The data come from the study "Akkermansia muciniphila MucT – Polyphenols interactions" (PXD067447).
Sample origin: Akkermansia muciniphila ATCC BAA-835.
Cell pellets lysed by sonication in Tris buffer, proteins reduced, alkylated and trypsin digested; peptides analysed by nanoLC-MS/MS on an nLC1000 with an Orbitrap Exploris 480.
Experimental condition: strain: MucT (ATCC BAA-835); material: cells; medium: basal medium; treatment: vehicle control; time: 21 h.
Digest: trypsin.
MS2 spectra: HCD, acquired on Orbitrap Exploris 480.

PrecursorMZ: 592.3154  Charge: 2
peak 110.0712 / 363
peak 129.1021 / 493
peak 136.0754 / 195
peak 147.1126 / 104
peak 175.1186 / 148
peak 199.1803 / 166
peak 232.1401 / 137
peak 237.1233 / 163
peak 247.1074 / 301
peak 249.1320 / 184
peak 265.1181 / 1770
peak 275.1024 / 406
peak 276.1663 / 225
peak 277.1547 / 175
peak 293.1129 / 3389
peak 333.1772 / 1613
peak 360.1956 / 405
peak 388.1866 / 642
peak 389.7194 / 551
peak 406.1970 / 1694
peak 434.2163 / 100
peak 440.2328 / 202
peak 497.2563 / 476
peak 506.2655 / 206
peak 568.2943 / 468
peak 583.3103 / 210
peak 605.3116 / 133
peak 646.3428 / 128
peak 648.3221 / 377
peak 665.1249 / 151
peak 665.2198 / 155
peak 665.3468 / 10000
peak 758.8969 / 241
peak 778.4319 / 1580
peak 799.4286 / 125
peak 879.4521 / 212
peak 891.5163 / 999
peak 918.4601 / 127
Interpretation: EYLLPAHQGR 0.99
Elemental formula: C53H82N16O15 | Calculated mass: 1182.6146 Da | Error: +1.4 ppm | Matched intensity: 89% | Cleavages seen: 8 of 9 | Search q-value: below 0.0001 | Measured neutral mass: 1182.616 Da | Order not fixed by the main ion series: E1-Y2
Fragment matches: 110.0712 (imm. H) | 136.0754 (imm. Y) | 175.1186 (y1) | 232.1401 (y2) | 265.1181 (a2) | 275.1024 (b2-H2O) | 277.1547 (int(YL)) | 293.1129 (b2) | 333.1772 (y6^2) | 360.1956 (y3) | 388.1866 (b3-H2O) | 389.7194 (y7^2) | 406.1970 (b3) | 434.2163 (int(PAHQ)) | 497.2563 (y4) | 568.2943 (y5) | 583.3103 (parent-H2O^2) | 648.3221 (y6-NH3) | 665.3468 (y6) | 778.4319 (y7) | 891.5163 (y8)